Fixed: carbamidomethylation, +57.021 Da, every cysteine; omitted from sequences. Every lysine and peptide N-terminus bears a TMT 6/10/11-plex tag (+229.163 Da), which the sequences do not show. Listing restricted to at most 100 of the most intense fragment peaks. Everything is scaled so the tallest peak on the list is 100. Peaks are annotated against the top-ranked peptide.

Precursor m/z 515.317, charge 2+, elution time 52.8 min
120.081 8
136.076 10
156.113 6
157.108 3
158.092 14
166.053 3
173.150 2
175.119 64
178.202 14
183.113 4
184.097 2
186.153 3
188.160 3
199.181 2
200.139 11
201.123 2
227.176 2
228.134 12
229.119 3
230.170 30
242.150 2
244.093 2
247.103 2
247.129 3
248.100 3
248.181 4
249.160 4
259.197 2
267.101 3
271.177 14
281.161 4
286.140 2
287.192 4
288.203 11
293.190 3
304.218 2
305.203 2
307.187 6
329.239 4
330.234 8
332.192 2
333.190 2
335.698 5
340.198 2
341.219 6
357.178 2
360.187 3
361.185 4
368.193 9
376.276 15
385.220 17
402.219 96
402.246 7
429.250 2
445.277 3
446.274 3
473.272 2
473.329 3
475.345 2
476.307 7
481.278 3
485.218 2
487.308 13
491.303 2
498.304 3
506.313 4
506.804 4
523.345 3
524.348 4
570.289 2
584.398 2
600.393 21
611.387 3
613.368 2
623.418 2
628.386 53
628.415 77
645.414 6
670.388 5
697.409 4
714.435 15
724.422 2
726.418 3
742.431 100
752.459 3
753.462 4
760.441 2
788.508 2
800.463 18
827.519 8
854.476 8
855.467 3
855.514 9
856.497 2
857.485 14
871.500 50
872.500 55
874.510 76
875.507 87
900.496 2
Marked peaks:
- y1, 175.119
- y2, 288.203
- y3, 402.246
- y5, 628.415
- b1, 287.192
- b2, 402.219
- b4, 628.386
- b5, 742.431
- b6, 855.514
- y1-H2O, 157.108
- y1-NH3, 158.092
- y2-NH3, 271.177
- y3-NH3, 385.220
- y4-NH3, 498.304
- y5-NH3, 611.387
- y6-NH3, 726.418
- b5-H2O, 724.422
- a1, 259.197
- a3, 487.308
- a4, 600.393
- a5, 714.435
- a6, 827.519
- parent-H2O++, 506.313
- parent-NH3++, 506.804
- LI-CO internal, 199.181
- IN-CO internal, 200.139
- DL-CO internal, 201.123
- LI internal, 227.176
- IN internal, 228.134
- DL internal, 229.119
- LIN internal, 341.219
- intact tag, 230.170
Matches:
1. GDLINLR, 85%
2. something unlisted, 15%
Mods: only the fixed ones; Formula: C42[13C]4H81N12[15N]O13; Bonds covered: 5 of 6; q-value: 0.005; Species: Mus musculus; Residues whose order the peaks leave open: none

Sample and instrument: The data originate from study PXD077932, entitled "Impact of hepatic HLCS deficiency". The sample is from Mus musculus. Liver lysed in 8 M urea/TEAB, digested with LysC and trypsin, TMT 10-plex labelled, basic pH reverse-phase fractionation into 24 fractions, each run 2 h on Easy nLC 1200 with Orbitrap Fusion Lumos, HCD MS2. The sample: run type: fraction series; material: liver; genotype: Hlcs floxed; time: 24 h fasted; tmt mix: eGFP-injected control and iCre-injected Hlcs liver knockout; fraction: 3. Proteolysis was carried out with trypsin. Mass spectrometer Orbitrap Fusion Lumos, fragmentation HCD.